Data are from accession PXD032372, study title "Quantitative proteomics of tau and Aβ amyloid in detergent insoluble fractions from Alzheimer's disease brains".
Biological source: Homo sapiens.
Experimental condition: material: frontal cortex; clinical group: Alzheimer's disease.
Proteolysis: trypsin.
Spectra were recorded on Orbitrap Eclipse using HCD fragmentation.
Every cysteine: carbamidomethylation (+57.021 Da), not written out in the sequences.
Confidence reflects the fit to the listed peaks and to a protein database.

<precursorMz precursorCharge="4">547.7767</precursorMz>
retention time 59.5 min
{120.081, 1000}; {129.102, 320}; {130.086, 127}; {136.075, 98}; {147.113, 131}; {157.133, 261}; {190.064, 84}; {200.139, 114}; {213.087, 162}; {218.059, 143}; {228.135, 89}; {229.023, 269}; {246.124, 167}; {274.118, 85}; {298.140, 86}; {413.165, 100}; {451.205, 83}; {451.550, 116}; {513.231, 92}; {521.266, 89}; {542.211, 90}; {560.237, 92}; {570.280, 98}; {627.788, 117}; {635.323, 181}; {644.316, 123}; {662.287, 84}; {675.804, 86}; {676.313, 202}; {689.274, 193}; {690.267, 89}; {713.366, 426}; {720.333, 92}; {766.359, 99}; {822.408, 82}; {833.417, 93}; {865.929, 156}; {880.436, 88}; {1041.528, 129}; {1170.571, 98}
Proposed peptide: VPANLENVGFEVQTAEDDLK
Estimated confidence: low, 60%
Measured neutral mass: 2187.078 Da
Annotated peaks:
120.081	imm(F)
129.102	y1-H2O
130.086	y1-NH3
147.113	y1
676.313	y12^2
1041.528	b10
1170.571	b11